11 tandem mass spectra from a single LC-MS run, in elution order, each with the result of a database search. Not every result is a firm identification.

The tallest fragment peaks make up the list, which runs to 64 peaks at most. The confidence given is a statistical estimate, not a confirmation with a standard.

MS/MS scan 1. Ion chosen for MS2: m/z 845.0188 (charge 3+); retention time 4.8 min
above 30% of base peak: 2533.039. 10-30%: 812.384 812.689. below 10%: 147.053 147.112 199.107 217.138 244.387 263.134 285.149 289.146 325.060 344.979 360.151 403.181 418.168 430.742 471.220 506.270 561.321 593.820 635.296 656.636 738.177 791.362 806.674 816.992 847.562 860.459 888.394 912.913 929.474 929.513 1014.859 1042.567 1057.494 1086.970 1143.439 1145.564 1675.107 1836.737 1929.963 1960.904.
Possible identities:
#1 TPYHPM(ox)M(ox)DEDGSLS(ph)PTRPFDK: probable
Measured neutral mass: 2532.035 Da
Fragment matches: 147.112 [y1+] | 506.270 [y4+] | 860.459 [y7+] | 430.742 [y7++] | 199.107 [b2+] | 929.474 [y8-H3PO4+] | 1042.567 [y9-H3PO4+] | 593.820 [y11-H3PO4++] | 2533.039 [p+]

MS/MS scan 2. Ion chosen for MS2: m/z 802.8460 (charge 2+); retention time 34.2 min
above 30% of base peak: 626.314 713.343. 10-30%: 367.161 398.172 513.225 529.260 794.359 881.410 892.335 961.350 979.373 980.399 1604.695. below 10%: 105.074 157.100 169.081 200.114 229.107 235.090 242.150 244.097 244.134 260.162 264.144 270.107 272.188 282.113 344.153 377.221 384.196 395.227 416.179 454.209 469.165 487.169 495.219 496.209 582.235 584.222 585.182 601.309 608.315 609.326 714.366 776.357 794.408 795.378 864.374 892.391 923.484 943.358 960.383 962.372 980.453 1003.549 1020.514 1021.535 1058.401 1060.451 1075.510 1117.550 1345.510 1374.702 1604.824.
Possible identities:
#1 TGSGDS(ph)PPISPPGDQI: probable
Measured neutral mass: 1603.677 Da
Fragment matches: 260.162 [y2+] | 529.260 [y5+] | 626.314 [y6+] | 713.343 [y7+] | 923.484 [y9+] | 892.335 [b9+] | 979.373 [b10+] | 1345.510 [b14+] | 242.150 [y2-H2O+] | 608.315 [y6-H2O+] | 487.169 [b6-H3PO4+] | 584.222 [b7-H3PO4+] | 794.359 [b9-H3PO4+] | 881.410 [b10-H3PO4+] | 961.350 [b10-H2O+] | 1058.401 [b11-H2O+] | 1075.510 [b12-H3PO4+] | 270.107 [PGD internal] | 367.161 [PPGD internal] | 395.227 [PPIS internal] | 495.219 [PPGDQ internal]

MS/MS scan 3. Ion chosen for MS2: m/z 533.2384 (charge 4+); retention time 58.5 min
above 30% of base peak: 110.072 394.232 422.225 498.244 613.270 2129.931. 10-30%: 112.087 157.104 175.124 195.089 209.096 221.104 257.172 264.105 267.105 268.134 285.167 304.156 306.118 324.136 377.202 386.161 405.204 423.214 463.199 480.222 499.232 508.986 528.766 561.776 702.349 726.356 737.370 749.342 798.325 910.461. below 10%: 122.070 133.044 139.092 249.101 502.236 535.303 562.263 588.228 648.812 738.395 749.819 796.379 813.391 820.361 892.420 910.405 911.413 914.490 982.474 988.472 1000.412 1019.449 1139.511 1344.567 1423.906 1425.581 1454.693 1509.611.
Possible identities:
#1 RQHISDC(cam)RS(ph)PSLDGHER: probable
Measured neutral mass: 2128.924 Da
Fragment matches: 304.156 [y2+] | 498.244 [y4+] | 613.270 [y5+] | 726.356 [y6+] | 813.391 [y7+] | 798.325 [y13++] | 285.167 [b2+] | 422.225 [b3+] | 535.303 [b4+] | 737.370 [b6+] | 423.214 [y3-H2O+] | 892.420 [y8-H2O+] | 749.342 [y13-H3PO4++] | 405.204 [b3-NH3+] | 561.776 [b9-H3PO4++] | 796.379 [b14-H3PO4++] | 257.172 [a2+] | 394.232 [a3+] | 2129.931 [p+] | 195.089 [GH internal] | 110.072 [immonium H] | 112.087 [immonium R-NH3] | 133.044 [immonium C(cam)]

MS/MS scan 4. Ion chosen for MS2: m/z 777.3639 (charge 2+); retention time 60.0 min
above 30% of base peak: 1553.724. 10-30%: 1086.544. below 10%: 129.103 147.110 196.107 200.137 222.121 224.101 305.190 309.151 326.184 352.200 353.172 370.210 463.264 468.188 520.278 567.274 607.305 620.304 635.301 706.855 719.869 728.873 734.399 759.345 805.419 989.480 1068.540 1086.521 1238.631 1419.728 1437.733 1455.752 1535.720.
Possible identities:
#1 AKTS(ph)PPSAVDGSASAK: likely
#2 AKT(ph)SPPSAVDGSASAK: unlikely
Localization is not certain.
Measured neutral mass: 1552.713 Da
Fragment matches for the first candidate: 147.110 [y1+] | 520.278 [y6+] | 635.301 [y7+] | 805.419 [y9+] | 989.480 [y11+] | 1086.544 [y12+] | 200.137 [b2+] | 468.188 [b4+] | 129.103 [y1-H2O+] | 1068.540 [y12-H2O+] | 370.210 [b4-H3PO4+] | 1553.724 [p+] | 567.274 [PPSAVD internal]

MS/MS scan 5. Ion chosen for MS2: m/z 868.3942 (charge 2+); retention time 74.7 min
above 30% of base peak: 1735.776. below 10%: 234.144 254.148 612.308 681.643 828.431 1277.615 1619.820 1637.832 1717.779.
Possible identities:
#1 LSAAGETTSS(ph)PKYESK: unlikely
#2 LS(ph)AAGETTSSPKYESK: unlikely
#3 LSAAGETTS(ph)SPKYESK: unlikely
#4 LSAAGET(ph)TSSPKYESK: unlikely
Localization is not certain.
Measured neutral mass: 1734.774 Da
Fragment matches for the first candidate: 234.144 [y2+] | 254.148 [b3-H2O+] | 612.308 [b7-H2O+] | 1735.776 [p+]

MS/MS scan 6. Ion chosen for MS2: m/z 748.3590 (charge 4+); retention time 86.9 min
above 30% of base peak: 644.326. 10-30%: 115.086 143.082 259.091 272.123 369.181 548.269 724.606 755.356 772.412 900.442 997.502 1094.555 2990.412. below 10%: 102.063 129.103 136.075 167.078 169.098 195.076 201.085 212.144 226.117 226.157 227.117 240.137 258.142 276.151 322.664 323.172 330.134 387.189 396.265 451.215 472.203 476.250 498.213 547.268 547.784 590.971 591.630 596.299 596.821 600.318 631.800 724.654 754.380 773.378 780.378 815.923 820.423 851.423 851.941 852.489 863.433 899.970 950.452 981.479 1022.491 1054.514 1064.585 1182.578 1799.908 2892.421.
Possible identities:
#1 AAEEAPKVEEQKPQPS(ph)PPPQQPAAEEK: probable
Measured neutral mass: 2989.407 Da
Fragment matches: 276.151 [y2+] | 547.268 [y5+] | 644.326 [y6+] | 322.664 [y6++] | 900.442 [y8+] | 997.502 [y9+] | 1094.555 [y10+] | 547.784 [y10++] | 596.299 [y11++] | 143.082 [b2+] | 272.123 [b3+] | 472.203 [b5+] | 1054.514 [b10+] | 1182.578 [b11+] | 129.103 [y1-H2O+] | 258.142 [y2-H2O+] | 387.189 [y3-H2O+] | 754.380 [y7-H2O+] | 755.356 [y7-NH3+] | 851.423 [b16-H3PO4++] | 115.086 [a2+] | 2990.412 [p+] | 169.098 [AP internal] | 226.117 [PQ internal] | 226.157 [PK internal] | 240.137 [PAA internal] | 259.091 [EE internal] | 323.172 [PQP internal]

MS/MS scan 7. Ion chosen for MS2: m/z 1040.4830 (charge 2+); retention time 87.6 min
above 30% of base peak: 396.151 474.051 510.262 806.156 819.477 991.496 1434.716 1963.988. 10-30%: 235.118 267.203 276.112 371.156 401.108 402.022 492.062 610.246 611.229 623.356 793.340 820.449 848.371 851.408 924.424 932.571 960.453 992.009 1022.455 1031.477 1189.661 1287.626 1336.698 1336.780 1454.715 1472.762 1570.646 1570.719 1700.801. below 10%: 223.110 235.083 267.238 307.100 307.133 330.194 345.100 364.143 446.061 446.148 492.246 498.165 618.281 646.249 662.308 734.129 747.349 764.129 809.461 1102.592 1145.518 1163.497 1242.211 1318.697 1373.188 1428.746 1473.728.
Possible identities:
#1 GGDDTSIFSTS(ph)LPVLPHEK: possible
#2 GGDDTSIFS(ph)TSLPVLPHEK: unlikely
#3 GGDDTSIFST(ph)SLPVLPHEK: unlikely
Localization is not certain.
Measured neutral mass: 2078.951 Da
Fragment matches for the first candidate: 510.262 [y4+] | 623.356 [y5+] | 819.477 [y7+] | 932.571 [y8+] | 1287.626 [y11+] | 1434.716 [y12+] | 345.100 [b4+] | 446.148 [b5+] | 793.340 [b8+] | 1570.719 [b15+] | 1189.661 [y11-H3PO4+] | 1472.762 [b15-H3PO4+] | 991.496 [p-H3PO4++] | 1031.477 [p-H2O++]

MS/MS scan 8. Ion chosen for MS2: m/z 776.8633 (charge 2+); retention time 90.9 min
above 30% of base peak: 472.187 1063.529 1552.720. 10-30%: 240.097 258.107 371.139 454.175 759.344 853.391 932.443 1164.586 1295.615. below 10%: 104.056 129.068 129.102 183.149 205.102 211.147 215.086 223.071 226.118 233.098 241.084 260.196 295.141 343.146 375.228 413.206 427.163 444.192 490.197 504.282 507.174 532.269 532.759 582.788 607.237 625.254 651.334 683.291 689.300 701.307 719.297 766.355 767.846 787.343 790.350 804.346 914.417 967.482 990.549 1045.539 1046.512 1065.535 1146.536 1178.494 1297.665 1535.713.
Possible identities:
#1 EQMTPLSDFEDKL: confident
Measured neutral mass: 1551.712 Da
Fragment matches: 260.196 [y2+] | 375.228 [y3+] | 651.334 [y5+] | 766.355 [y6+] | 853.391 [y7+] | 1063.529 [y9+] | 532.269 [y9++] | 1164.586 [y10+] | 582.788 [y10++] | 1295.615 [y11+] | 258.107 [b2+] | 490.197 [b4+] | 1178.494 [b10+] | 1045.539 [y9-H2O+] | 1046.512 [y9-NH3+] | 240.097 [b2-H2O+] | 241.084 [b2-NH3+] | 371.139 [b3-H2O+] | 472.187 [b4-H2O+] | 767.846 [p-H2O++] | 1552.720 [p+] | 413.206 [PLSD internal] | 507.174 [DFED internal]

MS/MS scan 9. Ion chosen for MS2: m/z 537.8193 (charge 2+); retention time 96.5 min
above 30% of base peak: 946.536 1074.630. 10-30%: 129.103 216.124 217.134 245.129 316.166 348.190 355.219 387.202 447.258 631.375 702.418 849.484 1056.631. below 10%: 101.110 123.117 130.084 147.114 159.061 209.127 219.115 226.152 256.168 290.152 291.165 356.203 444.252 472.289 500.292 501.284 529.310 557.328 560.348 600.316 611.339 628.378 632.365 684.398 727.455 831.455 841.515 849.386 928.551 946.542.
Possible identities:
#1 KPFAAIVGGSK: confident
Measured neutral mass: 1073.624 Da
Fragment matches: 147.114 [y1+] | 291.165 [y3+] | 348.190 [y4+] | 447.258 [y5+] | 560.348 [y6+] | 631.375 [y7+] | 702.418 [y8+] | 849.484 [y9+] | 946.536 [y10+] | 226.152 [b2+] | 444.252 [b4+] | 628.378 [b6+] | 727.455 [b7+] | 129.103 [y1-H2O+] | 130.084 [y1-NH3+] | 684.398 [y8-H2O+] | 209.127 [b2-NH3+] | 355.219 [b3-H2O+] | 356.203 [b3-NH3+] | 529.310 [p-NH3++] | 1074.630 [p+] | 217.134 [PF-CO internal] | 245.129 [PF internal] | 256.168 [AAI internal] | 290.152 [FAA internal] | 316.166 [PFA internal] | 387.202 [PFAA internal]

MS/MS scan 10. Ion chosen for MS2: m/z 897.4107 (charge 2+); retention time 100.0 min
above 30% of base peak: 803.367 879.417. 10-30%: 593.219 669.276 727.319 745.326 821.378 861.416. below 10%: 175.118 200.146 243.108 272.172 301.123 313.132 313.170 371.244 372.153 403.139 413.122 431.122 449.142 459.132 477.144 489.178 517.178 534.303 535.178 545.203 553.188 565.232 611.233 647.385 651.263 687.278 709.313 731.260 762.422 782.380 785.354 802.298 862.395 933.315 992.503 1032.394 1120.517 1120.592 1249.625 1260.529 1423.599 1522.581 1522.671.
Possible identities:
#1 (ac)-MQNEEGAMVDLYVPR: probable
Measured neutral mass: 1792.807 Da
Fragment matches: 175.118 [y1+] | 272.172 [y2+] | 371.244 [y3+] | 534.303 [y4+] | 647.385 [y5+] | 762.422 [y6+] | 1120.592 [y10+] | 1249.625 [y11+] | 545.203 [b4+] | 731.260 [b6+] | 802.298 [b7+] | 1032.394 [b9+] | 1260.529 [b11+] | 1423.599 [b12+] | 1522.671 [b13+]

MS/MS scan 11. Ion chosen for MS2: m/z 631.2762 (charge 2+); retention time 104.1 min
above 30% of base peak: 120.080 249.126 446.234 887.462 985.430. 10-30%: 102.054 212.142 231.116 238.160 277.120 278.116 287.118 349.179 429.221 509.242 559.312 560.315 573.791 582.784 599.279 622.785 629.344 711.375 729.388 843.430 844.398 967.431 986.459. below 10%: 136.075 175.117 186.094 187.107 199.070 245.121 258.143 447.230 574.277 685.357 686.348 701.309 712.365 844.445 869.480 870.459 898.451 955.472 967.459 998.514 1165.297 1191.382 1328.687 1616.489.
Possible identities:
#1 FESAT(ph)SLPSSR: likely
#2 FESATS(ph)LPSSR: unlikely
Localization is not certain.
Measured neutral mass: 1260.538 Da
Fragment matches for the first candidate: 175.117 [y1+] | 349.179 [y3+] | 446.234 [y4+] | 559.312 [y5+] | 985.430 [y9+] | 277.120 [b2+] | 245.121 [y2-NH3+] | 729.388 [y7-H3PO4+] | 887.462 [y9-H3PO4+] | 967.431 [y9-H2O+] | 249.126 [a2+] | 102.054 [immonium E] | 120.080 [immonium F]

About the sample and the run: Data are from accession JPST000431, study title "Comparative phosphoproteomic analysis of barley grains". The study asks how abscisic acid signalling through protein phosphorylation changes during after-ripening, when barley seed dormancy is lost. Phosphoproteomes of embryos from barley grains were compared. Embryos isolated from barley seeds; protein extraction, trypsin digestion, phosphopeptide enrichment by HAMMOC (hydroxy acid-modified metal oxide chromatography); LC-MS/MS on a TripleTOF 5600. Sample conditions: organism: Hordeum vulgare; material: seed embryo; extract: phosphopeptide enrichment (HAMMOC). Proteins were proteolysed with trypsin. The mass spectrometer was TripleTOF 5600.